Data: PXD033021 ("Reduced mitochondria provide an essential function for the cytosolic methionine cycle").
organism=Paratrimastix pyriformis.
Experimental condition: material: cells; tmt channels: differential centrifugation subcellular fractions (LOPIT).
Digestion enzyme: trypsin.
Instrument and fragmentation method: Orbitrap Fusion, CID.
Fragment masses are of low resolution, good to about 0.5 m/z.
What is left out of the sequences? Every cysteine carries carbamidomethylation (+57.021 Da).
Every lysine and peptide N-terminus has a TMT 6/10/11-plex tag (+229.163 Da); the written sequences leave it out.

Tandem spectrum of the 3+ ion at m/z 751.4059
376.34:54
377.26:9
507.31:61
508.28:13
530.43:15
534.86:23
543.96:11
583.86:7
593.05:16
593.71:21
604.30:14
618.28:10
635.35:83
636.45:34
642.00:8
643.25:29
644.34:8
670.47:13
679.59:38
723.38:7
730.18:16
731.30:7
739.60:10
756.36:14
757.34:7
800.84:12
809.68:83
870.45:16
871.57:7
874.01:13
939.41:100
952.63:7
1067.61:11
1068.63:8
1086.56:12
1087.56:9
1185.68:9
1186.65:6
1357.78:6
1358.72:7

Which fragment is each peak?
376.34 y1, 377.26 y1 isotope, 507.31 y2, 508.28 y2 isotope, 543.96 b8^2+, 583.86 y8^2+, 593.71 b9^2+, 618.28 y3-17, 635.35 y3, 636.45 y3 isotope, 642.00 b10-18^2+, 643.25 b4, 644.34 b4 isotope, 670.47 b11-18^2+, 679.59 b11^2+, 756.36 b5, 757.34 b5 isotope, 809.68 b13^2+, 870.45 b6, 871.57 b6 isotope, 939.41 b15^2+ or b7-18, 952.63 y6, 1067.61 y7, 1068.63 y7 isotope, 1086.56 b8, 1087.56 b8 isotope, 1185.68 b9, 1186.65 b9 isotope, 1357.78 b11, 1358.72 b11 isotope

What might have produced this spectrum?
{"NGEIINSEVDGFIQMK": "firm, 99%"}

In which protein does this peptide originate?
Adaptor protein complex 4 (AP-4) (PAPYR_5907, A0ABQ8UJF9), residues 994 to 1009.

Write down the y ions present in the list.
y1, y2, y3, y6, y7 and y8.

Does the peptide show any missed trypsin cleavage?
No, none.

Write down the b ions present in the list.
b4, b5, b6, b8, b9, b11 and b13.